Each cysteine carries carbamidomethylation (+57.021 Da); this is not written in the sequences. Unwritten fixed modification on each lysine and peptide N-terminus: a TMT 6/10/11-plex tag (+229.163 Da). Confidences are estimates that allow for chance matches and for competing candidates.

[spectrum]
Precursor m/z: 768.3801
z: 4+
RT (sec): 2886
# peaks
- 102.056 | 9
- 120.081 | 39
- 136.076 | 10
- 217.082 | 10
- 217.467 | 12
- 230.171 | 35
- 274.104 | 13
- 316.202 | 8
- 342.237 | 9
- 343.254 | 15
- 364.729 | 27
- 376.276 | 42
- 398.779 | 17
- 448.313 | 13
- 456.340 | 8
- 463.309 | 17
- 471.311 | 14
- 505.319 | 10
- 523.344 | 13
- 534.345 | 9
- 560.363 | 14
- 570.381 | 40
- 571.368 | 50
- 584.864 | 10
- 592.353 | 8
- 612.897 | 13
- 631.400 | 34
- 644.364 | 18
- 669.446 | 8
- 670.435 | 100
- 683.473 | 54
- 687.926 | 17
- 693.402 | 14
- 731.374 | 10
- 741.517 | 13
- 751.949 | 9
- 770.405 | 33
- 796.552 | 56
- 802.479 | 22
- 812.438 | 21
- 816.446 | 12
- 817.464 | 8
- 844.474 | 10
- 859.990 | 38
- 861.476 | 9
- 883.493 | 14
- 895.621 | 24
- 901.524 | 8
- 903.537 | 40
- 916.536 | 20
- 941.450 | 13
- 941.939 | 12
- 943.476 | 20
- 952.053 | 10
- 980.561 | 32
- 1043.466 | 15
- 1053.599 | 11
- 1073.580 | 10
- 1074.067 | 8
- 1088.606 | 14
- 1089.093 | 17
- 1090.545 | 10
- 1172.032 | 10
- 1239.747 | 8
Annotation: 376.276 y1, 463.309 y2, 534.345 y3, 631.400 y4, 316.202 y4++, 364.729 y5++, 941.450 y15++, 343.254 b1, 471.311 b2, 812.438 b5, 943.476 b6, 1090.545 b7, 102.056 immonium E, 120.081 immonium F, 230.171 tag ion
Ranking:
* IQPEDMFVCDINEQDISGPPASK with a sodium ion in place of a proton (+21.982 Da) (unlocalised)	good
Protein match: Methylthioribulose-1-phosphate dehydratase (Apip, D3ZUI1) | Residues: 67-89 | Observed mass: 3069.491 Da

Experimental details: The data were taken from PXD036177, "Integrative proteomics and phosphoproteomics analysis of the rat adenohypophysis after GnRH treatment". Sample from Rattus norvegicus. Recorded for this sample: material: adenohypophysis; multiplexed conditions: negative control and GnRH (gonadorelin) treated. Enzymatic digestion was performed using trypsin. Mass spectrometer Q Exactive HF, fragmentation HCD.